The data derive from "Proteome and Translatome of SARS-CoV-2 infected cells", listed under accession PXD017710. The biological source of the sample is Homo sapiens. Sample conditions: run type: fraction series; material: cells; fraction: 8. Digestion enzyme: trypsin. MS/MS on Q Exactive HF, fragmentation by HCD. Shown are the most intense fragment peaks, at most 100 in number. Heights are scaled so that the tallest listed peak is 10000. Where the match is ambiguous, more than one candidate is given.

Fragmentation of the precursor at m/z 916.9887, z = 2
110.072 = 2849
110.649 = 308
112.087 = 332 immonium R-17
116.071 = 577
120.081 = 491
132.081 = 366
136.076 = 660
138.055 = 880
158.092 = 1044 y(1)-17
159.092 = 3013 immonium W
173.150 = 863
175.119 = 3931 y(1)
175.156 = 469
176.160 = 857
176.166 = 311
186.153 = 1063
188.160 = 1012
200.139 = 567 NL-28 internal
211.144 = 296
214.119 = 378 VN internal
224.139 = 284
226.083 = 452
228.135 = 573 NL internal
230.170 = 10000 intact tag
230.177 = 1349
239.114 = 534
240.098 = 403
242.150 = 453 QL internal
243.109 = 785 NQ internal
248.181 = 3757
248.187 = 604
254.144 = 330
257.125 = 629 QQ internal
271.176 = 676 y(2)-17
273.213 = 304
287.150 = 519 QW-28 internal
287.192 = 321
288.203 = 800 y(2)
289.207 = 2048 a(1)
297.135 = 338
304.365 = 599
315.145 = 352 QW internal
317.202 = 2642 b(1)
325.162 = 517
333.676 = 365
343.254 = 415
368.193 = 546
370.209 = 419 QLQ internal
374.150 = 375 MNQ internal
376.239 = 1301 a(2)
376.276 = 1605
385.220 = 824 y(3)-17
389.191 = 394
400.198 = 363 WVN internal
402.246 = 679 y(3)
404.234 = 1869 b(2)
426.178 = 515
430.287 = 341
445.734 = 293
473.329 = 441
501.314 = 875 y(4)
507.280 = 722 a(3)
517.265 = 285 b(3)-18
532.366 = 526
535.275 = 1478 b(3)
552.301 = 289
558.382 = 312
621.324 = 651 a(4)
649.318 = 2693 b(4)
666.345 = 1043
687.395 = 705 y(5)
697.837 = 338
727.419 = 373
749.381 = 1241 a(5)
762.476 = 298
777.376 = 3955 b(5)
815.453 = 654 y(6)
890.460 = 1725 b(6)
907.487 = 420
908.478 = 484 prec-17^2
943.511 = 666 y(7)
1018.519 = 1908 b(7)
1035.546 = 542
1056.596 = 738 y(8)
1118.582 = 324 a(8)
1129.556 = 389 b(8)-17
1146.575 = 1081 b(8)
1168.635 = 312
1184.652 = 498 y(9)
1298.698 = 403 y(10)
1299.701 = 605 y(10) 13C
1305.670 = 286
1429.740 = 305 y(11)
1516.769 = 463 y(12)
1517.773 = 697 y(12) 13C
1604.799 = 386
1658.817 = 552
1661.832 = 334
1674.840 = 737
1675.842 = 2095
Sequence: [+229.1629]-SSMNQLQQWVNLR 99%
Mods: a TMT 6/10/11-plex tag on the N-terminus; Elemental formula: C76[13C]4H130N23[15N]O23S; Intensity explained: 63%; Bonds covered: 12 of 12; Protein: Pleckstrin homology domain-containing family A member 6 (PLEKHA6, Q9Y2H5); Residues: 313-325; Precursor neutral mass: 1831.963 Da; Residues whose order the peaks leave open: none